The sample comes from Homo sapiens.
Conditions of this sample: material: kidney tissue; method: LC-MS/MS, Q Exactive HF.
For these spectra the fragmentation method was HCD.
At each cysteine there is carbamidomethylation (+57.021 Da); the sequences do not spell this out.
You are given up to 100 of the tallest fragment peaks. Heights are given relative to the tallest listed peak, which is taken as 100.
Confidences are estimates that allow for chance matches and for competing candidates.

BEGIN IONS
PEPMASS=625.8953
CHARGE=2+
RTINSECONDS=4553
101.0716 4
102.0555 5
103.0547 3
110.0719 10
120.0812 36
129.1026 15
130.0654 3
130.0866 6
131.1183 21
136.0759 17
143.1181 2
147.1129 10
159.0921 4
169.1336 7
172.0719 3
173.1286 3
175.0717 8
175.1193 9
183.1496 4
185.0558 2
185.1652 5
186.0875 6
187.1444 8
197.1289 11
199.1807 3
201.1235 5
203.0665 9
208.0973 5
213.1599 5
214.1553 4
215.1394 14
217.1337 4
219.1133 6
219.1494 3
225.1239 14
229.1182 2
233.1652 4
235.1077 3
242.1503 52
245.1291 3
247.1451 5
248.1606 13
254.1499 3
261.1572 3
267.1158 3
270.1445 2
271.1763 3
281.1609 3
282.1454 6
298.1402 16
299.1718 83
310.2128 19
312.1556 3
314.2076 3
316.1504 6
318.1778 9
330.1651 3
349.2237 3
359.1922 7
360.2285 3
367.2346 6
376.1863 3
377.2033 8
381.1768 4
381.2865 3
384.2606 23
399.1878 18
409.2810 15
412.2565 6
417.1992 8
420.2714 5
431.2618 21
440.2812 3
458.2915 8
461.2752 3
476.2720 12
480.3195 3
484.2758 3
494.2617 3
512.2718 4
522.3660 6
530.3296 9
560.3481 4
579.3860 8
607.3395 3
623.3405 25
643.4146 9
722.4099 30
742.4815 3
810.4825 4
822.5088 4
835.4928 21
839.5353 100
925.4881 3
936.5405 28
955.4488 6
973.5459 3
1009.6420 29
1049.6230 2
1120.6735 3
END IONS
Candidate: LQGIPVLVLGNK 0.99
Mods: none | Formula: C58H103N15O15 | Calculated monoisotopic mass: 1249.7758 Da | Mass error: +0.2 ppm | Backbone bonds with an ion: 10 of 11
What each peak is:
147.1129	y(1)
261.1572	y(2)
318.1778	y(3)
431.2618	y(4)
530.3296	y(5)
643.4146	y(6)
742.4815	y(7)
839.5353	y(8)
420.2714	y(8)^2
1009.6420	y(10)
242.1503	b(2)
299.1718	b(3)
412.2565	b(4)
129.1026	y(1)-H2O
130.0866	y(1)-NH3
822.5088	y(8)-NH3
1120.6735	y(11)-NH3
225.1239	b(2)-NH3
281.1609	b(3)-H2O
282.1454	b(3)-NH3
214.1553	a(2)
271.1763	a(3)
384.2606	a(4)
310.2128	int IPV
367.2346	int GIPV
409.2810	int PVLV
522.3660	int PVLVL
579.3860	int PVLVLG
101.0716	imm. Q